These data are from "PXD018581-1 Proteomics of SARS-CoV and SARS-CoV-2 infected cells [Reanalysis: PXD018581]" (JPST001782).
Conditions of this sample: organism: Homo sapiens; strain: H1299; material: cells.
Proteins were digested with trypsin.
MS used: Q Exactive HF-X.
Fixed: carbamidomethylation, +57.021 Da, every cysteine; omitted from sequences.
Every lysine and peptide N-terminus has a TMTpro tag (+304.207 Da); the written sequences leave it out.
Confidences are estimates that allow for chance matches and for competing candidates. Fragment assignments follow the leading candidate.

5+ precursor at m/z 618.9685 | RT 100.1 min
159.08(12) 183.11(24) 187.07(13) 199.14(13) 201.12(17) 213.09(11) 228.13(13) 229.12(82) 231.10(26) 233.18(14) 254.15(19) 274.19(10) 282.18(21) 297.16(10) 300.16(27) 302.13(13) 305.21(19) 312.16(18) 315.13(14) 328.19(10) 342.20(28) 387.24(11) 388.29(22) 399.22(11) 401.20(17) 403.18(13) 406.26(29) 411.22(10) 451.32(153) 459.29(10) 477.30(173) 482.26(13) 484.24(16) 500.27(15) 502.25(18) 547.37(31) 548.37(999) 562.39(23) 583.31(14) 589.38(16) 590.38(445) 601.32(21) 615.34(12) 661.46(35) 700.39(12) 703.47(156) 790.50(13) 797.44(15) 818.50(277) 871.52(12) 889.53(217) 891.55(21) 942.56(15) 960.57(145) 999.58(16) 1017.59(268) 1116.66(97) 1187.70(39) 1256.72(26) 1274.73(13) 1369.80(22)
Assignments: 451.32: y1 +K, 548.37: y2 +P, 661.46: y3 +I, 790.50: y4 +E, 891.55: y5 +T, 406.26: b1 +T, 477.30: b2 +A, 590.38: b3 +L, 703.47: b4 +L, 818.50: b5 +D, 889.53: b6 +A, 960.57: b7 +A, 1017.59: b8 +G, 1116.66: b9 +V, 1187.70: b10 +A, 1274.73: b11 +S, 387.24: y4-NH3++, 459.29: b2-H2O, 871.52: b6-H2O, 942.56: b7-H2O, 999.58: b8-H2O, 1256.72: b11-H2O, 1369.80: b12-H2O, 562.39: a3, 159.08: internal-AS, 183.11: internal-SL-H2O, 187.07: internal-DA, 199.14: internal-VV, 201.12: internal-SL, 213.09: internal-TE-H2O, 228.13: internal-AGV, 229.12: internal-LD, 231.10: internal-TE, 300.16: internal-LDA, 302.13: internal-TAE, 315.13: internal-DAAG, 328.19: internal-EVV, 342.20: internal-LLD, 399.22: internal-AEVV, 401.20: internal-TAEV, 403.18: internal-TTAE, 305.21: tag ion
Candidate sequences:
1) TALLDAAGVASLLTTAEVVVTEIPK (confidence 0.99)
Modified residues: only the fixed ones
Formula: C127[13C]14H242N28[15N]4O43
Precursor error: -0.8 ppm
Bonds covered: 16 of 24
Order not shown by the fragments: L12-V20